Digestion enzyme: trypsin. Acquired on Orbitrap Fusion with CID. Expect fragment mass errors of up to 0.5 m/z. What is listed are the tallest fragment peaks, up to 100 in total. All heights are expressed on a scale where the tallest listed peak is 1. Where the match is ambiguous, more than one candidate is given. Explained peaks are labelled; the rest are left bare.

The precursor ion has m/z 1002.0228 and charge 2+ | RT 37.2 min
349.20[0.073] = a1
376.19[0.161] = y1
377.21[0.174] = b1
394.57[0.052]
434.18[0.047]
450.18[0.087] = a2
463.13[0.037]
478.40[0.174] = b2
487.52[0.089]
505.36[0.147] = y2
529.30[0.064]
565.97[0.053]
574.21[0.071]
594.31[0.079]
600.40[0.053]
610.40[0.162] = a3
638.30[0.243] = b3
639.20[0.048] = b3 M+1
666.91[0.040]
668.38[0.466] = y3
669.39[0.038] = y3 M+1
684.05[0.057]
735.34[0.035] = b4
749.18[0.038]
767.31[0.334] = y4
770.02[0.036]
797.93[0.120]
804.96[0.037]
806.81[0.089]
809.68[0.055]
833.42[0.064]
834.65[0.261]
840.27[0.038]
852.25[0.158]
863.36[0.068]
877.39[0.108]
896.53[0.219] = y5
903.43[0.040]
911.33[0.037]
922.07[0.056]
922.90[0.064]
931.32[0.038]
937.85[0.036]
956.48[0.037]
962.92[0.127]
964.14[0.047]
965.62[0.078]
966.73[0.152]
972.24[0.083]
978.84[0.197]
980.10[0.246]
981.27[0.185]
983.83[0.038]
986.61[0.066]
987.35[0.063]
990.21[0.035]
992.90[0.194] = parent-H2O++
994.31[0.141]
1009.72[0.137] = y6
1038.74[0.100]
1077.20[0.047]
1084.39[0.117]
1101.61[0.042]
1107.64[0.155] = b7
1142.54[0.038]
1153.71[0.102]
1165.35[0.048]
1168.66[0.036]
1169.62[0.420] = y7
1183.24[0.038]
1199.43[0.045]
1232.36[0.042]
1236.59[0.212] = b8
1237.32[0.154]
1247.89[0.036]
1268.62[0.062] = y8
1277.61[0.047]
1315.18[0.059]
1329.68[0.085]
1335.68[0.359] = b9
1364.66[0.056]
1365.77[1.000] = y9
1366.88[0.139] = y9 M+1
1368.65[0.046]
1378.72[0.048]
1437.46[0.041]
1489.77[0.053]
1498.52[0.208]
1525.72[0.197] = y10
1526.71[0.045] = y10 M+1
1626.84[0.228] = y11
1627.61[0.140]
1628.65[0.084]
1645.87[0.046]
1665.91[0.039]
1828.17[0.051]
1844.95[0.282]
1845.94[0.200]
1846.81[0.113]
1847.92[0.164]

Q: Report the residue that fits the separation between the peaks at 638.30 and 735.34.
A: Delta = 97.04; match: proline (P) (residue mass 97.05).

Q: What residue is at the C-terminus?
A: Lysine (K).

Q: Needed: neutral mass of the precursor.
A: (m/z − 1.00728) × 2 = 2002.031 Da.

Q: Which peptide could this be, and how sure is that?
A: [+229.1629]-FTC[+57.0215]PVC[+57.0215]LEVYEK[+229.1629]
How sure: 0.99
Next best: n/a

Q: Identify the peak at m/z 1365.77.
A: Ion: y9. m/z: 1365.77. Corresponds to the last 9 residues (PVCLEVYEK), charge 1+.

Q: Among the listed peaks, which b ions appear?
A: b1, b2, b3, b4, b7, b8 and b9.